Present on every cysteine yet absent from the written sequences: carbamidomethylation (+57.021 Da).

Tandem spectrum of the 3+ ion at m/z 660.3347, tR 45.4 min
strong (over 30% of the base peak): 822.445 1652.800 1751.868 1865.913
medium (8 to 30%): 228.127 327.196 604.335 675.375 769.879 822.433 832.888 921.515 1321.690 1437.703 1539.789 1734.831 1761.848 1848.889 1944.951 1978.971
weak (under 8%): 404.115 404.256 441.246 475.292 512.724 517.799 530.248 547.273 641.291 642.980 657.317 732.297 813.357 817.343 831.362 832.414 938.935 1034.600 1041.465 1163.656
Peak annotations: 327.196 b_3, 404.256 y_3, 441.246 b_4, 475.292 y_4, 604.335 y_5, 675.375 y_6, 769.879 y_13++, 822.445 y_7, 1437.703 y_12, 1652.800 y_14, 1734.831 y_15-NH3, 1751.868 y_15, 1848.889 y_16-NH3, 1865.913 y_16
Proposed peptide: INVNTE(me)CQLAFAEATRK
Est. probability: 0.65

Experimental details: Enzyme: trypsin.